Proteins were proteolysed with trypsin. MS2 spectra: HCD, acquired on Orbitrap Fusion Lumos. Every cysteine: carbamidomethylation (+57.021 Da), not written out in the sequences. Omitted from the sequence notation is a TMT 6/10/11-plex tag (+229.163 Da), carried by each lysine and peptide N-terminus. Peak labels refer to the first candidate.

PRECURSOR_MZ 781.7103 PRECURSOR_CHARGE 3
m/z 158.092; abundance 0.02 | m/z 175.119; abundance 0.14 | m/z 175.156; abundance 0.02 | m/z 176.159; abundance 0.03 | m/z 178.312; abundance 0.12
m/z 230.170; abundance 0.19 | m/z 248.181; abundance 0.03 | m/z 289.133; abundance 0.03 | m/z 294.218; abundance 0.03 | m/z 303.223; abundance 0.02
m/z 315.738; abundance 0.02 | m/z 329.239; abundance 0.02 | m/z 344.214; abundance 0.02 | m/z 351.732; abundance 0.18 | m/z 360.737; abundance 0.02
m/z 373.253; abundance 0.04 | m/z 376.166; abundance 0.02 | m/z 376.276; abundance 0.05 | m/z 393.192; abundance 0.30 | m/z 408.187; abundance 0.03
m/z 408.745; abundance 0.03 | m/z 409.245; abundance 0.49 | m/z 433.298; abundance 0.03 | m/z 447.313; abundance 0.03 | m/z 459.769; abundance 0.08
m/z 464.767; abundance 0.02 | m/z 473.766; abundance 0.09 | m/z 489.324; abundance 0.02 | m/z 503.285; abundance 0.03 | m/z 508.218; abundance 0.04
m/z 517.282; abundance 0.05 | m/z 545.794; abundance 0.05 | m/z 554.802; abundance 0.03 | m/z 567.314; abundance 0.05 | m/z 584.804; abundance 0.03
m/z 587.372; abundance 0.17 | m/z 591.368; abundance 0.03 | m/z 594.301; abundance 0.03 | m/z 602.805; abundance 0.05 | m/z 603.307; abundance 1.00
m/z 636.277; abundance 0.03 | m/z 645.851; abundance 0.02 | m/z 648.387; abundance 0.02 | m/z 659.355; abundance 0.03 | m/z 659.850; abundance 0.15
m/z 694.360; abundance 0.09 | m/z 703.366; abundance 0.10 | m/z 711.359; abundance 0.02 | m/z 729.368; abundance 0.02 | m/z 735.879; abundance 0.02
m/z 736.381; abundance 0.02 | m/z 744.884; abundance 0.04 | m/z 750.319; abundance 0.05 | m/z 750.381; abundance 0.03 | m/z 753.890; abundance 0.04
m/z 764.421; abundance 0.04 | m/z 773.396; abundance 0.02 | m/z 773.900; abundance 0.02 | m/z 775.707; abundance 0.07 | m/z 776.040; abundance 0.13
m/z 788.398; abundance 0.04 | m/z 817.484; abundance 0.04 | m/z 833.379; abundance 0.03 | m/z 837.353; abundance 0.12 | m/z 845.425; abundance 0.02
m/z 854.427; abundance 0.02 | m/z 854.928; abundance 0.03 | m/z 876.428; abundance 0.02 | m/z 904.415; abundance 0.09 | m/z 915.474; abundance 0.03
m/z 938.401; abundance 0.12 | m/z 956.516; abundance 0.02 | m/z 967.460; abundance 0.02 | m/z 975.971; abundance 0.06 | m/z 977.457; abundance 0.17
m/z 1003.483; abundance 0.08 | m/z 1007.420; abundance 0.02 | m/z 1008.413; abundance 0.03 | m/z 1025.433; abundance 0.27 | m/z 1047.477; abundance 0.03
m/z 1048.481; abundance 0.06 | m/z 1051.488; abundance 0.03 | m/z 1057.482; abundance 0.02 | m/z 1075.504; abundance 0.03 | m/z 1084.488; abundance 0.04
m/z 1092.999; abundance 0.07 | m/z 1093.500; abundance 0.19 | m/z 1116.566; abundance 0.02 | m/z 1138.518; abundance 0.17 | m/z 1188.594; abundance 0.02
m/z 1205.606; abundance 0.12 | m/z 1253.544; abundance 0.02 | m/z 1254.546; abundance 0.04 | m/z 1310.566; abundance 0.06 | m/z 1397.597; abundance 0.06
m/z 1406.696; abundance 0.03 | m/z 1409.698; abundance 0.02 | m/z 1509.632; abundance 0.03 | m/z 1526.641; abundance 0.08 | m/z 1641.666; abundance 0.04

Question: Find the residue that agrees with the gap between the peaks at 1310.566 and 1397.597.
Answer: Gap: 87.031 | Match: serine (S) | Residue mass: 87.032

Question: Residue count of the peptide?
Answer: Its length is 17 residues.

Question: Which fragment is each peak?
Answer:
mz,ion
175.119,y1
393.192,y3
508.218,y4
636.277,y5
750.319,y6
837.353,y7
938.401,y8
1025.433,y9
1138.518,y10
1253.544,y11
1310.566,y12
1397.597,y13
1526.641,y14
1641.666,y15
294.218,b1^2
351.732,b2^2
817.484,b3
409.245,b3^2
473.766,b4^2
517.282,b5^2
545.794,b6^2
1205.606,b7
603.307,b7^2
659.850,b8^2
703.366,b9^2
753.890,b10^2
854.427,b12^2
975.971,b14^2
158.092,y1-17
289.133,y2-17
376.166,y3-17
1007.420,y9-18
1008.413,y9-17
594.301,b7-18^2
694.360,b9-18^2
744.884,b10-18^2
788.398,b11-18^2
845.425,b12-18^2
967.460,b14-17^2
775.707,precursor-18^3
776.040,precursor-17^3
230.170,cleaved tag
854.928,b12^2 13C

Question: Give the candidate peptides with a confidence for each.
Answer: KDDESGDISTSNQDSMR
Confidence: high

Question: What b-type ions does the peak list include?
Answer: b1, b2, b3, b4, b5, b6, b7, b8, b9, b10, b12 and b14.

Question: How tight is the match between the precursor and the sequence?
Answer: m/z (calc) = 781.7093; error = +1.2 ppm.

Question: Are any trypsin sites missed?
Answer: Missed sites: 1, after K1.